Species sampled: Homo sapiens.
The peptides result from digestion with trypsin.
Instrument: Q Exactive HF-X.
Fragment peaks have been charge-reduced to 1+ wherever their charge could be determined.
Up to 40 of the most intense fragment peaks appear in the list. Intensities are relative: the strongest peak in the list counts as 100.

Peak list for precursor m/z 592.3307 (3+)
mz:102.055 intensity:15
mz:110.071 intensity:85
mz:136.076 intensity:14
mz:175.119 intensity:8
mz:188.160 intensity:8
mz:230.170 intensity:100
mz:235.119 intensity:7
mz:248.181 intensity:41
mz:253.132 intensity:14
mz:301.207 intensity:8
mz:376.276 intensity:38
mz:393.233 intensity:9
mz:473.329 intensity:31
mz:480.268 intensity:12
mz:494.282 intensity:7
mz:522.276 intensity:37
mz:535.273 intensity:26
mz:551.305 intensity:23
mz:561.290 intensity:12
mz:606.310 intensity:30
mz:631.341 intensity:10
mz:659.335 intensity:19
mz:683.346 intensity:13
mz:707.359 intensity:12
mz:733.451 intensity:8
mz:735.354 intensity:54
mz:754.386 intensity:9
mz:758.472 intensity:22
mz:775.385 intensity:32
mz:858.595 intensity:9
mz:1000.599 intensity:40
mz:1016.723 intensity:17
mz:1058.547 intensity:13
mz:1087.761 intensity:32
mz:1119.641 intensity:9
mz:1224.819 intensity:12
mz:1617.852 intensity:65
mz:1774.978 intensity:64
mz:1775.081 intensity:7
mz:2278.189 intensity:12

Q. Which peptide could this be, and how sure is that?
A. [TMT6plex]-AMEVDIEERPK[TMT6plex] (prob. 99%)

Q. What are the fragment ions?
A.
102.055,Imm-E
230.170,tag ion
301.207,b1
376.276,y1
473.329,y2
561.290,b3
758.472,y4
775.385,b5
1000.599,y6
1774.978,p

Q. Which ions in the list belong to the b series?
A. b1, b3 and b5.

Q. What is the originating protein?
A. Nucleolar protein 16 (NOP16, Q9Y3C1), residues 75 to 85.